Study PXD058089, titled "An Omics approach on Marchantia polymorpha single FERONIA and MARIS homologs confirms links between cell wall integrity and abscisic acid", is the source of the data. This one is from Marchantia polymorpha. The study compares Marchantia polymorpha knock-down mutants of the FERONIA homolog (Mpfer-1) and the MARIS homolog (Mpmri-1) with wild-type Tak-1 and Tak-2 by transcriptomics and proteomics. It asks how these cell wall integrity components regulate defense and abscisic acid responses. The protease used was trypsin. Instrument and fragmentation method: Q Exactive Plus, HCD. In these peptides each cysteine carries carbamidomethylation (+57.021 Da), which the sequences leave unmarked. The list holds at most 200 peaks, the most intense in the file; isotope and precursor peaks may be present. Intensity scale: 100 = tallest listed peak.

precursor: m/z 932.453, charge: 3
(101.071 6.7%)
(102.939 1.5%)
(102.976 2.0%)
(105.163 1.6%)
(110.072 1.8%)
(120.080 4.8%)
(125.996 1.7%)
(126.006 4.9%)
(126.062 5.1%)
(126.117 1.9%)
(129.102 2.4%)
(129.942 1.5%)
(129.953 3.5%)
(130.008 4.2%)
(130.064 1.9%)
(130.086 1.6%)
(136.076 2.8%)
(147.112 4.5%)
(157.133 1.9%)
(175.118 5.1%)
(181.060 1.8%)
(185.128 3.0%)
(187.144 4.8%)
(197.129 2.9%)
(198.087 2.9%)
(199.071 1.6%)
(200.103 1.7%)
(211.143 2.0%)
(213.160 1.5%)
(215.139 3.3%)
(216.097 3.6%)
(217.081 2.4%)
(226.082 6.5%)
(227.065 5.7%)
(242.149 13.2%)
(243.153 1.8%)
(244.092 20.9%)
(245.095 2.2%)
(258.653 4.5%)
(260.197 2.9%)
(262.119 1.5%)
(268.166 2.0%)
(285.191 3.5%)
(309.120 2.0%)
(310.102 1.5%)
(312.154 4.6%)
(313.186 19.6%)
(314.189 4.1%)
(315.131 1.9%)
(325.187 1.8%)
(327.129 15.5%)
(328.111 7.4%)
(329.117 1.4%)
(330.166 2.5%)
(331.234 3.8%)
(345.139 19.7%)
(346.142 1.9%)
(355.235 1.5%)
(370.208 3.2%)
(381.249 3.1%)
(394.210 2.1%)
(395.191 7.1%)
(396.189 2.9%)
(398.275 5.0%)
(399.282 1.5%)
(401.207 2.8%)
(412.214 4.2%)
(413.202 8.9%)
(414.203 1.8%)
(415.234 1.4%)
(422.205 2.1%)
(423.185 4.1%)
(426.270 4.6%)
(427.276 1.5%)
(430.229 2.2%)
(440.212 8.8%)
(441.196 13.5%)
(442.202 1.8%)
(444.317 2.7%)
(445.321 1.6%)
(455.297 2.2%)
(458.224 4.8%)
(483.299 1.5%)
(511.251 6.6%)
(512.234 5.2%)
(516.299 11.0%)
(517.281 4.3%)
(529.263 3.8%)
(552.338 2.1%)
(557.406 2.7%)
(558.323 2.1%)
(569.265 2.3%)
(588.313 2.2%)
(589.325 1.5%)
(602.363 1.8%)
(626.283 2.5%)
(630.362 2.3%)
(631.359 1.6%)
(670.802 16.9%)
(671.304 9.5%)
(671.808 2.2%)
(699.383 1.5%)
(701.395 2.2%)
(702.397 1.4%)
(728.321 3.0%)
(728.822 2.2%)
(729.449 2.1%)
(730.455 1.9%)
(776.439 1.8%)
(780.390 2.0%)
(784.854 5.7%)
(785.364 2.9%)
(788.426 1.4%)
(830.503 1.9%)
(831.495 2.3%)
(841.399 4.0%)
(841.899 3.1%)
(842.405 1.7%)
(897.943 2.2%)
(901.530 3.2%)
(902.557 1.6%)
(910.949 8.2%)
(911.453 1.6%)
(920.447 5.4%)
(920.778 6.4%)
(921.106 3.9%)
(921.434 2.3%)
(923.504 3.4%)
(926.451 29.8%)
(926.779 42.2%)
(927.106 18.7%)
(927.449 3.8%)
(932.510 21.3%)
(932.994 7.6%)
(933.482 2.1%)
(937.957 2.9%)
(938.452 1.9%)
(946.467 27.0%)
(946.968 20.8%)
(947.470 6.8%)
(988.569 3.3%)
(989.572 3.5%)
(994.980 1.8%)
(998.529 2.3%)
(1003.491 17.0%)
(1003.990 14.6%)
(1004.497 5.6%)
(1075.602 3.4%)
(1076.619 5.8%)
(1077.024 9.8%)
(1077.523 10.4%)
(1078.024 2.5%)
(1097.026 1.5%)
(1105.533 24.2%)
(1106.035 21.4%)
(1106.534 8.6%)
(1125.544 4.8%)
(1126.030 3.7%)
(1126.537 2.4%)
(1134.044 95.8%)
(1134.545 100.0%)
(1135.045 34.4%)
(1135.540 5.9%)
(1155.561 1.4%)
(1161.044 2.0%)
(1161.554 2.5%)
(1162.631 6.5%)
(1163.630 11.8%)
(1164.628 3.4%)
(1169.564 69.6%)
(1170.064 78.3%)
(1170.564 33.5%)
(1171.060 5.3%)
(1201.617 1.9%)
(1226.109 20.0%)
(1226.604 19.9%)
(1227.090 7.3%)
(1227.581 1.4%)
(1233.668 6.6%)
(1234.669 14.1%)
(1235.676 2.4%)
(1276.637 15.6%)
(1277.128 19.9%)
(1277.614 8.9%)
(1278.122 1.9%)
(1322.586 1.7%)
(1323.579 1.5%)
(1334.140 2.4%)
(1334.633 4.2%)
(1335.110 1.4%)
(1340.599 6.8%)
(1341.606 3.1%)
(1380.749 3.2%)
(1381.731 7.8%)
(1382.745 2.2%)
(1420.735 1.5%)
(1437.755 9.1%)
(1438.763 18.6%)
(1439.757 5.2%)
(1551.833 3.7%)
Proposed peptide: QDTLAGGFNPLLLDSMYEQADANRR [99%]
PTMs: none
Formula: C119H187N35O41S
Calculated monoisotopic mass: 2794.3344 Da
Share of listed intensity explained: 72%
Cleavages seen: 16 of 24
Measured neutral mass: 2794.337 Da
Order taken from the database: S15-D21, A22-R24
Ions assigned:
101.071: a1+
120.080: imm(F)
136.076: imm(Y)
157.133: int(LA-CO)
175.118: y1+
185.128: int(LA)
187.144: int(TL-CO)
197.129: int(TL-H2O)
199.071: int(DT-H2O)
200.103: int(QA)
211.143: int(PL)
215.139: int(TL)
216.097: a2+
217.081: int(DT)
226.082: b2-H2O+
227.065: b2-NH3+
242.149: int(LAG)
243.153: int(LAG) 13C
244.092: b2+
245.095: b2+ 13C
258.653: y4++
262.119: int(FN)
312.154: int(DTL-H2O)
315.131: int(QAD)
325.187: int(NPL)
327.129: b3-H2O+
328.111: b3-NH3+
329.117: b3-NH3+ 13C
330.166: int(DTL)
345.139: b3+
346.142: b3+ 13C
430.229: a4+
440.212: b4-H2O+
441.196: b4-NH3+
442.202: b4-NH3+ 13C
458.224: b4+
511.251: b5-H2O+
512.234: b5-NH3+
516.299: y4+
529.263: b5+
552.338: int(PLLLD)
626.283: b7-NH3+
670.802: y11++
671.304: y11++ 13C
671.808: y11++ 13C2
728.321: y12++
728.822: y12++ 13C
784.854: y13++
841.399: y14++
841.899: y14++ 13C
842.405: y14++ 13C2
897.943: y15++
926.451: precursor-H2O+++
926.779: precursor-H2O+++ 13C
927.106: precursor-H2O+++ 13C2
927.449: precursor-H2O+++ 13C3
937.957: y16-NH3++
938.452: y16-NH3++ 13C
946.467: y16++
946.968: y16++ 13C
947.470: y16++ 13C2
994.980: y17-NH3++
1003.491: y17++
1003.990: y17++ 13C
1004.497: y17++ 13C2
1077.024: y18++
1077.523: y18++ 13C
1078.024: y18++ 13C2
1097.026: y19-NH3++
1105.533: y19++
1106.035: y19++ 13C
1106.534: y19++ 13C2
1134.044: y20++
1134.545: y20++ 13C
1135.045: y20++ 13C2
1135.540: y20++ 13C3
1161.044: y21-NH3++
1161.554: y21-NH3++ 13C
1169.564: y21++
1170.064: y21++ 13C
1170.564: y21++ 13C2
1171.060: y21++ 13C3
1226.109: y22++
1226.604: y22++ 13C
1276.637: y23++
1277.128: y23++ 13C
1322.586: y11-H2O+
1323.579: y11-H2O+ 13C
1334.140: y24++
1334.633: y24++ 13C
1340.599: y11+
1341.606: y11+ 13C